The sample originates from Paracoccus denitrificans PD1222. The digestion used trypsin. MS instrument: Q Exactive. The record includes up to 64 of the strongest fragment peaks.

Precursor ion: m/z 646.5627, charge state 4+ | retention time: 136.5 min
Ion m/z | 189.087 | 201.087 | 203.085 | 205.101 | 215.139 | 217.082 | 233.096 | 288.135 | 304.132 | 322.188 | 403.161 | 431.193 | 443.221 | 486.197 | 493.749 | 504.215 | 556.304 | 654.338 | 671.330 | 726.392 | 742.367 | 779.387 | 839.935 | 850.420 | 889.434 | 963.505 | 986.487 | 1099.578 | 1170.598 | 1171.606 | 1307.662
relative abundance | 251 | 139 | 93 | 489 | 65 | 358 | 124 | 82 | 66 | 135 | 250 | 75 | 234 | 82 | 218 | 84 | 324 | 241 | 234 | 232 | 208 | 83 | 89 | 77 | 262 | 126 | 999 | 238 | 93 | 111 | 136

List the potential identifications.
{"TDWTMAEAWAIHALPFADLMHR": "very high"}

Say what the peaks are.
y3 at 443.221 | y4 at 556.304 | y5 at 671.330 | y6 at 742.367 | y7 at 889.434 | y8 at 986.487 | y8²⁺ at 493.749 | y9 at 1099.578 | y11 at 1307.662 | y11²⁺ at 654.338 | b2 at 217.082 | b3 at 403.161 | b4 at 504.215 | b4-H2O at 486.197 | a2 at 189.087 | internal AE at 201.087 | internal MA at 203.085 | internal TM-CO at 205.101 | internal TM at 233.096 | internal WT at 288.135 | internal TMA at 304.132 | internal AIH at 322.188 | internal PFAD at 431.193